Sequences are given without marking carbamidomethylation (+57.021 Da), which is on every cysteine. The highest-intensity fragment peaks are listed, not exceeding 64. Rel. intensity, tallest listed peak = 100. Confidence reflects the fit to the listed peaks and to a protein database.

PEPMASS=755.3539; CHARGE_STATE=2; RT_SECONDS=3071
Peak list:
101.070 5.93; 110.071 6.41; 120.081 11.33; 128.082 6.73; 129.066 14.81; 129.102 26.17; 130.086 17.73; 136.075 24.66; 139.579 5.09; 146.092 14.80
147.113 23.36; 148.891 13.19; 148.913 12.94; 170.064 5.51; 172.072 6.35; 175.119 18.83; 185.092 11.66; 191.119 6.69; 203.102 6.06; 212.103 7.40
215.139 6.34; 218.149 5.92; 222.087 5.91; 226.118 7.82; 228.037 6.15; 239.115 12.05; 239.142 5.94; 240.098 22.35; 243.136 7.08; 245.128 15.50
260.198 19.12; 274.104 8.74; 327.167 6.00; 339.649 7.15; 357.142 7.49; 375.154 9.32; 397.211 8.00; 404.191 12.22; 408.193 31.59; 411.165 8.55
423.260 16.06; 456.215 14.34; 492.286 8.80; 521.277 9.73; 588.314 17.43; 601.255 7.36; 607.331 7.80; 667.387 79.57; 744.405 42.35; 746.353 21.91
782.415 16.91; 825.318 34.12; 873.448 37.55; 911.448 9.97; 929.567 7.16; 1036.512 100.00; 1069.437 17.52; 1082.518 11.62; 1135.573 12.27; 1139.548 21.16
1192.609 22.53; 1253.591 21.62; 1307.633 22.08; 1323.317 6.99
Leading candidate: QQNGGNEDPFYIK (prob. 99%)
PTMs: none | Calculated monoisotopic mass: 1508.6896 Da | Intensity explained: 45% | Cleavages seen: 9 of 12 | Organism: Toxoplasma gondii | Precursor neutral mass: 1508.693 Da | Residues the ladder does not order: G5-N6, P9-F10
Annotation: y(5) = 667.387, b(8)-H2O = 825.318, int. PFY = 408.193, y(1)-H2O = 129.102, imm. Y = 136.075, y(1) = 147.113, b(2)-NH3 = 240.098, p-H2O^2 = 746.353, y(11) = 1253.591, y(10) = 1139.548, y(2) = 260.198, y(1)-NH3 = 130.086, b(10)-H2O = 1069.437, y(6) = 782.415, y(3) = 423.260, b(2)-H2O = 239.115, y(9) = 1082.518, imm. F = 120.081, y(7) = 911.448, int. PFYI = 521.277, b(4)-NH3 = 411.165, a(1) = 101.070

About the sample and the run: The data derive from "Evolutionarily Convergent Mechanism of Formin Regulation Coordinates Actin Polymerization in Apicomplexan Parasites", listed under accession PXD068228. The sample was sourced from Toxoplasma gondii ME49. Recorded for this sample: strain: ME49; extract: in-gel tryptic digest. Cleaved with trypsin. Source instrument: Orbitrap Eclipse.